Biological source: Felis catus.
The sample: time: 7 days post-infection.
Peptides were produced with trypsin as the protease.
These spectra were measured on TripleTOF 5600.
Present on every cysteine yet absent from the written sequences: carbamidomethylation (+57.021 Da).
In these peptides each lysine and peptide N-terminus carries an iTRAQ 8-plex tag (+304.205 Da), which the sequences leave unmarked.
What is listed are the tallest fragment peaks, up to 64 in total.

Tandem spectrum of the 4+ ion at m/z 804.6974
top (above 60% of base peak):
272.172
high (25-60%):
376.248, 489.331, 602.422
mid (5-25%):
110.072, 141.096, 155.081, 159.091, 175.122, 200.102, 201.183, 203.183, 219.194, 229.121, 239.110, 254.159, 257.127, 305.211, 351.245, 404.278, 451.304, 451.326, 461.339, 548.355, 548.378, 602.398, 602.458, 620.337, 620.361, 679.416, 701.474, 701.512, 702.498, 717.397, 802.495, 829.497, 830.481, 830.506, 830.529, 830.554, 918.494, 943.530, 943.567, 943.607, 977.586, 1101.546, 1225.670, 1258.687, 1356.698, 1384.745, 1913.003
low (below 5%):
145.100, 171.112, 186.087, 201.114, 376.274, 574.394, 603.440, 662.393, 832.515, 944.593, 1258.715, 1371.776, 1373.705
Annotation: int(GL) 171.112 | y1 175.122 | int(QG) 186.087 | int(AQ) 200.102 | int(VE) 229.121 | y2-H2O 254.159 | int(QQ) 257.127 | y2 272.172 | whole tag 305.211 | b1 376.248 | a2 461.339 | b2 489.331 | b3 602.422 | b4 701.474 | b5 830.529 | b6 977.586 | y7 1225.670
Leading candidate: AIIVEFAQQGLNAALFYENKDPR
Confidence: 90%
PTMs: only the fixed ones; Chemical formula: C133[13C]14H231N37[15N]2O41; Precursor error: +0.2 ppm; Explained intensity: 46%; Cleavages seen: 9 of 22; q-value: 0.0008; Protein match: Eukaryotic translation initiation factor 5B (EIF5B, A0ABI7W3M4); Protein's organism: Felis catus; Measured neutral mass: 3214.760 Da; Stretches of unproven order: A7-F16, Y17-D21